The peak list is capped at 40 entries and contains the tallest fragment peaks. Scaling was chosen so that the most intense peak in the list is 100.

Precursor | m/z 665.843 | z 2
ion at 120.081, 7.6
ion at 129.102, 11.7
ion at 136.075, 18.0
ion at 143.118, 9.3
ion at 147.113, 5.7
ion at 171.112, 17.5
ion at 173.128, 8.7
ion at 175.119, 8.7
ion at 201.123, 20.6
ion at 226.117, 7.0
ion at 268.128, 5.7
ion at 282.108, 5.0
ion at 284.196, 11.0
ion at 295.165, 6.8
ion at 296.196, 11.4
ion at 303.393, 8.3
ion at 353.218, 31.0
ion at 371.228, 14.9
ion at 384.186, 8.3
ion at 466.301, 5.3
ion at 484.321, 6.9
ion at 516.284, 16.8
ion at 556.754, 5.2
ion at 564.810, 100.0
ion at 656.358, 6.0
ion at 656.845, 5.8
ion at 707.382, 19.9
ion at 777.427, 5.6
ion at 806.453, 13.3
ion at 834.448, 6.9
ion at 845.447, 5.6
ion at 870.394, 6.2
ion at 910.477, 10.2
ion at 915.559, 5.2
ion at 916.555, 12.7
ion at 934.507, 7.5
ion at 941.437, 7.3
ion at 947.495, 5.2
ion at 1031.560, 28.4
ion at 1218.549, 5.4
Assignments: 175.119 y1 +R | 707.382 y6 | 806.453 y7 +V | 934.507 y8 +Q | 1031.560 y9 +P | 516.284 y9^2 | 564.810 y10^2 +P | 282.108 b3-H2O | 143.118 internal IG-CO | 171.112 internal IG | 226.117 internal PQ | 120.081 imm(F)
What it could be:
1. DSPPQVSFIGQR: 99%
Mods: none
Intensity explained: 48%
Bond coverage: 6 of 11
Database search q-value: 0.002
Source protein: Fascin (FSCN1, A0A2B4RKU0)
Location: 250-261
Observed mass: 1329.671 Da
Termini: one end was not made by the enzyme
Stretches of unproven order: D1-S2, S7-Q11

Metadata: Proteins were proteolysed with trypsin. Dissociation method: HCD.